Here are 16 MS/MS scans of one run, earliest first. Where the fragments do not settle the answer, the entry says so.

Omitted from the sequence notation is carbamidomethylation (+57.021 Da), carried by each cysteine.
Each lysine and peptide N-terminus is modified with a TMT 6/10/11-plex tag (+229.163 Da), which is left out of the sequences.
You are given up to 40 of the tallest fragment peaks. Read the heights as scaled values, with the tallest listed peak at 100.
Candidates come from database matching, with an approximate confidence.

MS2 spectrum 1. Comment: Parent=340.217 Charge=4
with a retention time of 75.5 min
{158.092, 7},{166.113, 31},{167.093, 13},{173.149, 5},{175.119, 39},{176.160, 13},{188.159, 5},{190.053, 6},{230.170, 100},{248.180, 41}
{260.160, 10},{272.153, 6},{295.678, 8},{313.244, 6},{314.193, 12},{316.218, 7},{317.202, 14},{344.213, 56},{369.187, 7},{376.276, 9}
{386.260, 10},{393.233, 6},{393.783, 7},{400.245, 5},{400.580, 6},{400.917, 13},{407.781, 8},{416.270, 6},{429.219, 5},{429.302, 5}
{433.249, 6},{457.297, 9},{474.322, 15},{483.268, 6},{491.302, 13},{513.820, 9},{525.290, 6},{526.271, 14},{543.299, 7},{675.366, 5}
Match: NLKPDRR via the M+1 peak
Reliability: firm
Taxon: Homo sapiens; Precursor neutral mass: 1356.839 Da (M+1 peak)
What each peak is: 158.092 y1-17, 166.113 y2^2+, 175.119 y1, 230.170 whole tag, 272.153 y4^2+, 314.193 y2-17, 316.218 a1, 344.213 b1, 369.187 int PDR, 407.781 b3^2+, 429.219 y3-17, 429.302 a2, 457.297 b2, 513.820 b5^2+, 525.290 y4-18, 526.271 y4-17, 543.299 y4

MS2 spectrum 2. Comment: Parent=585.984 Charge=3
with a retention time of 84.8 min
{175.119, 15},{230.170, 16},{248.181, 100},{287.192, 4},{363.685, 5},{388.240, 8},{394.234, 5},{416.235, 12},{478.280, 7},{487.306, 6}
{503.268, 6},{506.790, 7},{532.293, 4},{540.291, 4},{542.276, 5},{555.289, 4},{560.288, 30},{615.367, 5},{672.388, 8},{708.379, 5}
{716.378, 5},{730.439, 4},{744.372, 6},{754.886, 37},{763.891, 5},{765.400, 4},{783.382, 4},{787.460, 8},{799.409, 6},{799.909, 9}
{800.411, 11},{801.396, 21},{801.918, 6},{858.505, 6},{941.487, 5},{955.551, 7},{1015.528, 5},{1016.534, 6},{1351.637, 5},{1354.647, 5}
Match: GESGPSGAAGP(ox)P(ox)GPK
Reliability: speculative
Not ruled out: GESGPSGAAGPP(ox)GP(ox)K (speculative)
Same sequence; the site is what is uncertain.
Precursor neutral mass: 1754.930 Da
What each peak is, taking the likeliest candidate: 230.170 whole tag, 287.192 b1, 388.240 a2, 416.235 b2, 478.280 y8^2+, 503.268 b3, 506.790 y9^2+, 532.293 a4, 542.276 b4-18, 560.288 b4, 716.378 a6, 744.372 b6, 783.382 b7-18, 801.396 b7, 955.551 y8

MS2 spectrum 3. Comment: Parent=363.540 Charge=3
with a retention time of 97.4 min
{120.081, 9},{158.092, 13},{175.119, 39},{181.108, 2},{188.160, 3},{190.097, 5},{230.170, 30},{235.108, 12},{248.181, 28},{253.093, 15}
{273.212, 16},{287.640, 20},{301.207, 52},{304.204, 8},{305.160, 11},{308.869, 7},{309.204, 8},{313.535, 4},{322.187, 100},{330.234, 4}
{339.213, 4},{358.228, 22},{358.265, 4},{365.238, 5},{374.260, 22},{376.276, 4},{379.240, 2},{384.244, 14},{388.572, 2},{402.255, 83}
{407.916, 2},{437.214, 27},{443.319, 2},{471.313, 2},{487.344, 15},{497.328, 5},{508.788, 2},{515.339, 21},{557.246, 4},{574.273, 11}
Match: ATLHDFR
Reliability: firm
Precursor neutral mass: 1087.598 Da
What each peak is: 120.081 imm(F), 158.092 y1-17, 175.119 y1, 230.170 whole tag, 253.093 int HD, 273.212 a1, 287.640 y4^2+, 301.207 b1, 305.160 y2-17, 322.187 y2, 374.260 a2, 384.244 b2-18, 402.255 b2, 437.214 y3, 487.344 a3, 497.328 b3-18, 515.339 b3, 557.246 y4-17, 574.273 y4

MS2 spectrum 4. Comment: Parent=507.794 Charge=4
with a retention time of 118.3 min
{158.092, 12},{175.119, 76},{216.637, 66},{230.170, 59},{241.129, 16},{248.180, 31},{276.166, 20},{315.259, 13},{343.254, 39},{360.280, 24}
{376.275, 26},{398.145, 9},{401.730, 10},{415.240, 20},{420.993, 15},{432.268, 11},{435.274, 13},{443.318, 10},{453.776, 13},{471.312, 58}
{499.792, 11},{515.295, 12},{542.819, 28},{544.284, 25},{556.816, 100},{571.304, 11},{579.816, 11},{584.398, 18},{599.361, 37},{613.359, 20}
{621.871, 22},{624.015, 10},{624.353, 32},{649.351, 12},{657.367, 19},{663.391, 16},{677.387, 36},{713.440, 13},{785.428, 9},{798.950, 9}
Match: LQLERQ(deam)NLQLETRR via the M+1 peak
Reliability: fair
Not ruled out: LQLERQN(deam)LQLETRR via the M+1 peak (speculative)
Taxon: Homo sapiens; Precursor neutral mass: 2027.147 Da (M+1 peak)
What each peak is, taking the likeliest candidate: 158.092 y1-17, 175.119 y1, 216.637 y3^2+, 230.170 whole tag, 315.259 a1, 343.254 b1, 401.730 y6^2+, 415.240 y3-17, 432.268 y3, 435.274 b5^2+, 443.318 a2, 471.312 b2, 499.792 b6^2+, 515.295 y8^2+, 544.284 y4-17, 556.816 b7^2+, 571.304 y9-17^2+, 579.816 y9^2+, 584.398 b3, 613.359 b8^2+, 649.351 y10-17^2+, 657.367 y5-17, 677.387 b9^2+, 713.440 b4, 785.428 y6-17

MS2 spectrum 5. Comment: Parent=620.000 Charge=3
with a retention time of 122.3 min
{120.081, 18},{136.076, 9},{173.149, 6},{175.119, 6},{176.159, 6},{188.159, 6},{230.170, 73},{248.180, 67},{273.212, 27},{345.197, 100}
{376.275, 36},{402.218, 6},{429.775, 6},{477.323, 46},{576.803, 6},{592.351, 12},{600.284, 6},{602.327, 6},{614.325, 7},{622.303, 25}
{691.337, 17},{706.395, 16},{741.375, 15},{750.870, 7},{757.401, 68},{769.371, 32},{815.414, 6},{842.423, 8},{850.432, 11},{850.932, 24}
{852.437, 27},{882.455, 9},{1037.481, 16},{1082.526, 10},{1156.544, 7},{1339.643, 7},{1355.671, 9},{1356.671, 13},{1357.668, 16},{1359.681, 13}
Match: N(deam)GYGFINRNDTK
Reliability: firm
Precursor neutral mass: 1856.978 Da
What each peak is: 120.081 imm(F), 136.076 imm(Y), 230.170 whole tag, 345.197 b1, 376.275 y1, 402.218 b2, 477.323 y2, 576.803 b8^2+, 592.351 y3, 614.325 p-17^3+, 622.303 b4, 691.337 b10^2+, 706.395 y4, 741.375 a5, 757.401 y11^2+, 769.371 b5, 882.455 b6

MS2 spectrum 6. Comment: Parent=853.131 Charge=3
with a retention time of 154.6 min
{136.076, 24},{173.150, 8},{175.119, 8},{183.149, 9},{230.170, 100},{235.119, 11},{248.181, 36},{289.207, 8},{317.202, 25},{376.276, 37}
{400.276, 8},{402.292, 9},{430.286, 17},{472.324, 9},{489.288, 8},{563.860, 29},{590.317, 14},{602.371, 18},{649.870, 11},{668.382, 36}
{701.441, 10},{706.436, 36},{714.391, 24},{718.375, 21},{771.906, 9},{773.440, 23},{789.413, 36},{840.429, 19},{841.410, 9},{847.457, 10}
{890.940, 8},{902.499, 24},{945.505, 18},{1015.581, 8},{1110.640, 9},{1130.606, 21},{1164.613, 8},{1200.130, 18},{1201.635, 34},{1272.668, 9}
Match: SLCQAILDETKGDYEK
Reliability: firm
Taxon: Homo sapiens; Precursor neutral mass: 2556.371 Da
What each peak is: 136.076 imm(Y), 230.170 whole tag, 289.207 a1, 317.202 b1, 376.276 y1, 402.292 a2, 430.286 b2, 590.317 b3, 649.870 y7^2+, 668.382 y3, 714.391 y8^2+, 718.375 b4, 771.906 y9^2+, 789.413 b5, 840.429 y5, 847.457 p-17^3+, 902.499 b6, 945.505 b13^2+, 1015.581 b7, 1130.606 b8

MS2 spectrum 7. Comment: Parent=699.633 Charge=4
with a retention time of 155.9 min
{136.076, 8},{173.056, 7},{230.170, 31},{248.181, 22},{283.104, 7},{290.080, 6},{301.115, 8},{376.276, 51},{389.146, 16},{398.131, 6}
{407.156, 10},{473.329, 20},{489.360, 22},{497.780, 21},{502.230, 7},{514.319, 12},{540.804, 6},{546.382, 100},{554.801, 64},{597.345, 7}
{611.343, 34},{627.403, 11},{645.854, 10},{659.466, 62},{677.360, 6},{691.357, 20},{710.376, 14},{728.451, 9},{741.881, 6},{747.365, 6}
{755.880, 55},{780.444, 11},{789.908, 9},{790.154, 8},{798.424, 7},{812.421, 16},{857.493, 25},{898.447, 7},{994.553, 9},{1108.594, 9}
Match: NGLLTEHNICEIN(deam)GQNVIGLK
Reliability: good
Taxon: Homo sapiens; Precursor neutral mass: 2794.503 Da
What each peak is: 173.056 int N(deam)G, 230.170 whole tag, 290.080 int CE, 301.115 int N(deam)GQ, 376.276 y1, 489.360 y2, 497.780 b7^2+, 514.319 b3, 546.382 y3, 554.801 b8^2+, 611.343 b9^2+, 627.403 b4, 659.466 y4, 691.357 b10^2+, 728.451 b5, 747.365 b11-17^2+, 755.880 b11^2+, 812.421 b12^2+, 857.493 b6, 898.447 b14^2+, 994.553 b7, 1108.594 b8

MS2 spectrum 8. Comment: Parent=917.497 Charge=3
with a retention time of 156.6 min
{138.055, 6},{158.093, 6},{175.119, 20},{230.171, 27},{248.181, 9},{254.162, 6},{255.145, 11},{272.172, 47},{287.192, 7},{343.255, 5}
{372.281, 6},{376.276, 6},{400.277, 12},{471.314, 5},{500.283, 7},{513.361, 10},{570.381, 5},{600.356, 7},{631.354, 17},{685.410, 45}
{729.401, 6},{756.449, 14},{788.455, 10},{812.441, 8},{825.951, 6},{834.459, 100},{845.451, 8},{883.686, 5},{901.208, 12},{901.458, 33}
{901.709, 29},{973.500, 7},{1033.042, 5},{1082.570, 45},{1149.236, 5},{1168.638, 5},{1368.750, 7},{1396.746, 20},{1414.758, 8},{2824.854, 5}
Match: GLLGDAPNDPRGGTLLSVTGEVEPR via the M+1 peak
Reliability: firm
Precursor neutral mass: 2749.469 Da (M+1 peak)
What each peak is: 158.093 y1-17, 175.119 y1, 230.171 whole tag, 254.162 y2-18, 255.145 y2-17, 272.172 y2, 287.192 b1, 372.281 a2, 400.277 b2, 500.283 y4, 513.361 b3, 570.381 b4, 685.410 b5, 756.449 b6, 825.951 y16-17^2+, 834.459 y16^2+, 973.500 y9, 1033.042 y20^2+, 1082.570 b9, 1396.746 y14-18, 1414.758 y14

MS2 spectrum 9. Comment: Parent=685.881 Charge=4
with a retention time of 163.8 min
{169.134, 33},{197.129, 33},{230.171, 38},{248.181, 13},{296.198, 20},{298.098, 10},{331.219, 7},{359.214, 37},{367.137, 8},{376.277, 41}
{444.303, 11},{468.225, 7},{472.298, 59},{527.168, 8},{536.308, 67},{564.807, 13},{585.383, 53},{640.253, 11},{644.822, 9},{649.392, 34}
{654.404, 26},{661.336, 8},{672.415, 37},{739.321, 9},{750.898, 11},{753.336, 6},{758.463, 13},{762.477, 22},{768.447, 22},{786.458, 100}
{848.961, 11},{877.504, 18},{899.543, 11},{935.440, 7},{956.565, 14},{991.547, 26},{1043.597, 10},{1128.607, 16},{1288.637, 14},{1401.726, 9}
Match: EILSNLGSPVVLCHNDLLCK via the M+1 peak
Reliability: firm
Taxon: Homo sapiens; Precursor neutral mass: 2739.495 Da (M+1 peak)
What each peak is: 169.134 int PV-28, 197.129 int PV, 230.171 whole tag, 296.198 int PVV, 298.098 int CH, 331.219 a1, 359.214 b1, 367.137 int HND, 376.277 y1, 444.303 a2, 472.298 b2, 527.168 int CHND, 536.308 y2, 564.807 y7^2+, 585.383 b3, 644.822 y8^2+, 649.392 y3, 654.404 b4-18, 672.415 b4, 750.898 y10^2+, 758.463 a5, 762.477 y4, 768.447 b5-18, 786.458 b5, 848.961 y12^2+, 877.504 y5, 899.543 b6, 956.565 b7, 991.547 y6, 1043.597 b8, 1128.607 y7, 1288.637 y8, 1401.726 y9

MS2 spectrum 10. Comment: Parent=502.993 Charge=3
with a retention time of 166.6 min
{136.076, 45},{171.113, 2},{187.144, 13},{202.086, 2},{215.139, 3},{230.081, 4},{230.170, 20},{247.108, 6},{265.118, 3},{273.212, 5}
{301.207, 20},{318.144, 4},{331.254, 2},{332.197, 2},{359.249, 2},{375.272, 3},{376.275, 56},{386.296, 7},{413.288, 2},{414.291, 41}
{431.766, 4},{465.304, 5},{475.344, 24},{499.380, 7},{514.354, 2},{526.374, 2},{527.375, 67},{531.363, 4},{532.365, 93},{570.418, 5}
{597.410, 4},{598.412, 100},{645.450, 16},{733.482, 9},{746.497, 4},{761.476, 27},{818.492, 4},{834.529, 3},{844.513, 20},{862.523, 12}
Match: ALLAYTLGVK
Reliability: firm
Precursor neutral mass: 1505.957 Da
What each peak is: 136.076 imm(Y), 171.113 int LG, 187.144 int TL-28, 215.139 int TL, 230.170 whole tag, 247.108 int YT-18, 265.118 int YT, 273.212 a1, 301.207 b1, 359.249 y1-17, 376.275 y1, 386.296 a2, 414.291 b2, 475.344 y2, 499.380 a3, 514.354 y3-18, 527.375 b3, 532.365 y3, 570.418 a4, 598.412 b4, 645.450 y4, 733.482 a5, 746.497 y5, 761.476 b5, 834.529 a6, 844.513 b6-18, 862.523 b6

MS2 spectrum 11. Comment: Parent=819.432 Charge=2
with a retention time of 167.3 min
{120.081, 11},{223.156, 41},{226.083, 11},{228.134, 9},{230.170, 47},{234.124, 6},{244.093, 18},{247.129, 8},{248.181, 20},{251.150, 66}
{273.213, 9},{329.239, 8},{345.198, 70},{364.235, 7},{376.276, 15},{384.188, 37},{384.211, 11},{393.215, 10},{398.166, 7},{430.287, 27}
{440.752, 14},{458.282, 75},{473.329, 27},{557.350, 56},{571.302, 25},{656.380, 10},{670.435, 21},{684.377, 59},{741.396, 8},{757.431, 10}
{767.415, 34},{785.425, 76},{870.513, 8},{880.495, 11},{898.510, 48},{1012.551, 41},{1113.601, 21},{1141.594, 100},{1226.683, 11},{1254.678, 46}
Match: DLPETLNELHLD
Reliability: firm
Taxon: Homo sapiens; Precursor neutral mass: 1636.849 Da
What each peak is: 223.156 int LH-28, 226.083 int NE-18, 228.134 int LN, 230.170 whole tag, 244.093 int NE, 247.129 y2, 251.150 int LH, 345.198 b1, 364.235 int LHL, 384.188 y3, 430.287 a2, 458.282 b2, 656.380 a4, 684.377 b4, 757.431 a5, 767.415 b5-18, 785.425 b5, 870.513 a6, 880.495 b6-18, 898.510 b6, 1012.551 b7, 1113.601 a8, 1141.594 b8, 1226.683 a9, 1254.678 b9

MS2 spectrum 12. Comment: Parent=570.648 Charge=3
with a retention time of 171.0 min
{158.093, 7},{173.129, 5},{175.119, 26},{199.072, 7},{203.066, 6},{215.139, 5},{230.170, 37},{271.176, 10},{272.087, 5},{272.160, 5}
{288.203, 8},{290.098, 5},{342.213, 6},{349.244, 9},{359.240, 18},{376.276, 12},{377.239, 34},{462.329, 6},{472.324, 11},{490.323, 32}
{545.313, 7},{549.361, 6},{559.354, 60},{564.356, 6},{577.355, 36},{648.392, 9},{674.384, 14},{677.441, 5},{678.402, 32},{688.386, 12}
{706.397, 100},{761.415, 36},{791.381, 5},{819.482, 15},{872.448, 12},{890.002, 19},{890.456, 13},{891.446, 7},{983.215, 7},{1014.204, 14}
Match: FLSEIESDSLALR via the M+1 peak
Reliability: firm
Taxon: Homo sapiens; Precursor neutral mass: 1708.922 Da (M+1 peak)
What each peak is: 158.093 y1-17, 175.119 y1, 203.066 int SD, 230.170 whole tag, 271.176 y2-17, 272.087 int SDS-18, 272.160 int SLA, 288.203 y2, 290.098 int SDS, 342.213 y3-17, 349.244 a1, 359.240 y3, 377.239 b1, 462.329 a2, 472.324 y4, 490.323 b2, 549.361 a3, 559.354 y5, 577.355 b3, 674.384 y6, 678.402 a4, 688.386 b4-18, 706.397 b4, 761.415 y7, 819.482 b5, 872.448 y8-18, 890.456 y8

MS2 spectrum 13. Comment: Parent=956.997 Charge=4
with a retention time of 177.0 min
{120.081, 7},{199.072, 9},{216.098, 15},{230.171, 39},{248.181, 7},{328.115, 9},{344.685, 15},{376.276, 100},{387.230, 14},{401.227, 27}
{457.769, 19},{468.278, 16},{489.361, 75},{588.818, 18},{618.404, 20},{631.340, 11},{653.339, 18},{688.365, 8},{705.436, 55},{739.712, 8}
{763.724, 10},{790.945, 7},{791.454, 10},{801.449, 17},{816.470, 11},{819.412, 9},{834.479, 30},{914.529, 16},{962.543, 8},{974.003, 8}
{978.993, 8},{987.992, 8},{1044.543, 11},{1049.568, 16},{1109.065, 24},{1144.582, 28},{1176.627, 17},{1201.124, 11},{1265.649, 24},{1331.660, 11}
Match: THYGLLFDEFQGLSHLEALEMLSQESEIK via the M+2 peak
Reliability: firm
Taxon: Homo sapiens; Precursor neutral mass: 3823.959 Da (M+2 peak)
What each peak is: 120.081 imm(F), 216.098 int SQ, 230.171 whole tag, 344.685 b4^2+, 376.276 y1, 401.227 b5^2+, 457.769 b6^2+, 468.278 b2, 489.361 y2, 588.818 b8^2+, 618.404 y3, 631.340 b3, 653.339 b9^2+, 688.365 b4, 705.436 y4, 739.712 b17^3+, 801.449 b5, 816.470 y5-18, 819.412 b12^2+, 834.479 y5, 914.529 b6, 962.543 y6, 978.993 b15-18^2+, 987.992 b15^2+, 1044.543 b16^2+, 1049.568 y7, 1109.065 b17^2+, 1144.582 b18^2+, 1176.627 b8, 1201.124 b19^2+, 1265.649 b20^2+

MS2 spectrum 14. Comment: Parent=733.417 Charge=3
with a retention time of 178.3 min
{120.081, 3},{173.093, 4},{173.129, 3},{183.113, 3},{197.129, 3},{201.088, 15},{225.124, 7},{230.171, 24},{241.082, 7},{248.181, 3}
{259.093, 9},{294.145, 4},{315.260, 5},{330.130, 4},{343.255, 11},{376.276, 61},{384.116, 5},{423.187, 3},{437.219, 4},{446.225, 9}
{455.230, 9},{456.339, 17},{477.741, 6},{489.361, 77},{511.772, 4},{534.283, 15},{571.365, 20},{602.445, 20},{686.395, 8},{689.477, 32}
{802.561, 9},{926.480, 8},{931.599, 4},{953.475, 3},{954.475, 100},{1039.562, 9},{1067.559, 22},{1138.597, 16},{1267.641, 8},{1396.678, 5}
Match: LLDDN(-nh3)GNIAEELSILK
Reliability: speculative
Not ruled out: LLDDNGN(-nh3)IAEELSILK (speculative)
Same sequence; the site is what is uncertain.
Precursor neutral mass: 2197.229 Da
What each peak is, taking the likeliest candidate: 173.093 int AE-28, 201.088 int AE, 230.171 whole tag, 241.082 int EE-18, 259.093 int EE, 315.260 a1, 330.130 int AEE, 343.255 b1, 376.276 y1, 384.116 int DN(-nh3)GN, 456.339 b2, 489.361 y2, 571.365 b3, 602.445 y3, 686.395 b4, 689.477 y4, 802.561 y5, 926.480 a7, 931.599 y6, 954.475 b7, 1039.562 a8, 1067.559 b8, 1138.597 b9, 1267.641 b10, 1396.678 b11

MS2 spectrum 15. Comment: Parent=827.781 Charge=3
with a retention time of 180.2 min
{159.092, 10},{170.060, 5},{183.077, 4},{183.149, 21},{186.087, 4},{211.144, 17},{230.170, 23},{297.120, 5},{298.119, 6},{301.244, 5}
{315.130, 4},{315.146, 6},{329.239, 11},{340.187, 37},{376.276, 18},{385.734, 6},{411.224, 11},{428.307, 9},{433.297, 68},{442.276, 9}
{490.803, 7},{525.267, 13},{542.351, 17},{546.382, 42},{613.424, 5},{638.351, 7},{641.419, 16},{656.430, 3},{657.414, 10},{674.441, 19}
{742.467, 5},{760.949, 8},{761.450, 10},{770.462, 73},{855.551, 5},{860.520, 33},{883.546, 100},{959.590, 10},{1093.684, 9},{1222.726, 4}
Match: M(ox)SIMSYNGGAVMAMKGK via the M+2 peak
Reliability: speculative
Not ruled out: MSIM(ox)SYNGGAVMAMKGK via the M+2 peak (speculative); MSIMSYNGGAVM(ox)AMKGK via the M+2 peak (speculative)
Same sequence; the site is what is uncertain.
Precursor neutral mass: 2480.321 Da (M+2 peak)
What each peak is, taking the likeliest candidate: 230.170 whole tag, 376.276 y1, 433.297 y2, 761.450 y11^2+, 1222.726 y7

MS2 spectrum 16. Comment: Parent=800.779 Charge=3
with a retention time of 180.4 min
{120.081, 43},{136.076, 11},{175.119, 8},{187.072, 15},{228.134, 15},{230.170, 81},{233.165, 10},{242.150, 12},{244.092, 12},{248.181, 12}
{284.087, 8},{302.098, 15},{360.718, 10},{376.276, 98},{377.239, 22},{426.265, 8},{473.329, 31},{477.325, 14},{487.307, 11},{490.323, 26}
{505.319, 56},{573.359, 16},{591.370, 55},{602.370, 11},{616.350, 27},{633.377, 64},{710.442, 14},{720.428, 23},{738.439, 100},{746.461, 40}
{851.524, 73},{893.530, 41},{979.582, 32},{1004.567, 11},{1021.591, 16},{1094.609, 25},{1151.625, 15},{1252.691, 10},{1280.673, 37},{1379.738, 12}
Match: FLTFLQDGEVQFLQEK
Reliability: firm
Taxon: Homo sapiens; Precursor neutral mass: 2399.315 Da
What each peak is: 120.081 imm(F), 187.072 int GE, 228.134 int VQ, 230.170 whole tag, 242.150 int LQ, 244.092 int QD, 284.087 int DGE-18, 302.098 int DGE, 376.276 y1, 377.239 b1, 487.307 y2-18, 490.323 b2, 505.319 y2, 573.359 b3-18, 591.370 b3, 616.350 y3-17, 633.377 y3, 710.442 a4, 720.428 b4-18, 738.439 b4, 746.461 y4, 851.524 b5, 893.530 y5, 979.582 b6, 1004.567 y6-17, 1021.591 y6, 1094.609 b7, 1151.625 b8, 1280.673 b9, 1379.738 b10

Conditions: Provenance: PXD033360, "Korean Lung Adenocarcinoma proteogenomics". Sample source (organism): Homo sapiens. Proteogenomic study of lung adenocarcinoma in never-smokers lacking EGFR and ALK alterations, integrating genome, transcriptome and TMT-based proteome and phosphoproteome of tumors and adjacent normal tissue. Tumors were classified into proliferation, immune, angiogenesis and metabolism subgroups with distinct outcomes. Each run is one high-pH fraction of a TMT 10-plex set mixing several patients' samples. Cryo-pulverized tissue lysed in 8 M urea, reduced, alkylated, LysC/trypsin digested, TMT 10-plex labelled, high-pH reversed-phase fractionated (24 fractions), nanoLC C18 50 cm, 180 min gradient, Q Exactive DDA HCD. Conditions of this sample: material: lung tissue; clinical group: never-smoker lung adenocarcinoma without EGFR or ALK alteration; extract: tryptic peptides, high-pH reversed-phase fraction, global proteome; fraction: 17. Protease used: trypsin. Instrument used: Q Exactive. Fragmentation used: HCD.